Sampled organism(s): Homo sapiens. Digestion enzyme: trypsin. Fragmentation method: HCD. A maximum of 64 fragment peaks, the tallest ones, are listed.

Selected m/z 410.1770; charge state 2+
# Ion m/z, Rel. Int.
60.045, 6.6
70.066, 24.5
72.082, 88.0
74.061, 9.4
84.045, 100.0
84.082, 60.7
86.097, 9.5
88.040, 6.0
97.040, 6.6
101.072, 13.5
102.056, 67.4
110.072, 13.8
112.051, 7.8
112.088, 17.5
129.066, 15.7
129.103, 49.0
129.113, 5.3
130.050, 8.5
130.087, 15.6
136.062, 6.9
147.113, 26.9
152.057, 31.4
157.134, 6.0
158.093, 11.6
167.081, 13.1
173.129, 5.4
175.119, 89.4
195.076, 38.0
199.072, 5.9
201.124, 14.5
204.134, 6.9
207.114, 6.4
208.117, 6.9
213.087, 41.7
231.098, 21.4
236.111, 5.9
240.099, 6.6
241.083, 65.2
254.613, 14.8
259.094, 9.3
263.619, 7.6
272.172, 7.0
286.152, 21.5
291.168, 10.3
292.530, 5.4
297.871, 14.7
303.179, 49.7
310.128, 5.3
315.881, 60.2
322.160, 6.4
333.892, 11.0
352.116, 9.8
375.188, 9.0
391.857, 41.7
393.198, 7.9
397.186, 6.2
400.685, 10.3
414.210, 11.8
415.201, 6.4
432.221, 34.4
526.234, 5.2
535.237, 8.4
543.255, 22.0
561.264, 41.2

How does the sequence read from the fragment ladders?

Precursor: m/z 410.1770; charge: 2+; neutral mass: 818.339 Da.

We read the y series from the C-terminus, starting from water plus a proton (19.018):
y1 175.119: +156.101 = R
y(n) 303.179: +128.060 = possibly Q, or A + G
y(n) 432.221: +129.042 = E
y(n) 561.264: +129.043 = E
Intact peptide (MH+) less the final y ion: 258.08 = perhaps E + E

Partial sequence: [258.08 Da]EE[128.060 Da]R.

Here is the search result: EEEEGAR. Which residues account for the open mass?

EE accounts for the 258.08 gap (calc. 258.085).
GA accounts for the 128.060 gap (calc. 128.059).
Calculated mass 818.341 Da; observed 818.339 Da.

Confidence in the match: 0.95
Fragment assignments: 84.045 E-H2O immonium; 102.056 a1; 112.088 R-NH3 immonium; 129.113 R immonium; 158.093 y1-NH3; 175.119 y1; 231.098 a2; 241.083 b2-H2O; 259.094 b2; 286.152 y3-NH3; 303.179 y3; 414.210 y4-H2O; 432.221 y4; 543.255 y5-H2O; 561.264 y5